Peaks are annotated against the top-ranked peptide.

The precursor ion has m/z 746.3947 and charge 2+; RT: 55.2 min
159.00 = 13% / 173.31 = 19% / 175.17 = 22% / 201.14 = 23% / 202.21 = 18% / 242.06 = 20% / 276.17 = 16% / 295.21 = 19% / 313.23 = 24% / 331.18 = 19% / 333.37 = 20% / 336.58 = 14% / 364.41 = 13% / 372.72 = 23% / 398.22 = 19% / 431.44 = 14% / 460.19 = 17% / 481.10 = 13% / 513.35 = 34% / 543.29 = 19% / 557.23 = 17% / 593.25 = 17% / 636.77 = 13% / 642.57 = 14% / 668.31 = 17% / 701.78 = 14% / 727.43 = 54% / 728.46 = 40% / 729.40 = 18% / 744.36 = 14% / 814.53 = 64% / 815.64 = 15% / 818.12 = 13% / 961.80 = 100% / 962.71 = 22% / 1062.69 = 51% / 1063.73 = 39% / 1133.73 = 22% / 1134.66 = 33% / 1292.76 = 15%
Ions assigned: y1 +R (175.17), y2 +T (276.17), y3 +G (333.37), y5 +PI (543.29), y7 +PS (727.43), y7²⁺ (364.41), y8 +S (814.53), y9 +F (961.80), y10 +T (1062.69), y11 +A (1133.73), b2 +VT (201.14), b6-H2O (513.35), a2 (173.31), a4 (331.18), y8 M+1 (815.64), y9 M+1 (962.71), y10 M+1 (1063.73)
Hits:
1) VTGTATFSPSPIGTR (high)
Calculated monoisotopic mass: 1490.7729 Da
Matched intensity: 57%
Backbone bonds with an ion: 10 of 14
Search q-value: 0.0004
From protein: Superoxide dismutase [Cu-Zn] (sodC, Q9RU48)
Residues the ladder does not order: V1-T2, G3-T4, P9-S10, P11-I12

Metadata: Enzymatic digestion was performed using trypsin. Acquired with HCD fragmentation. Low-resolution MS/MS; allow 0.5 m/z on fragment masses.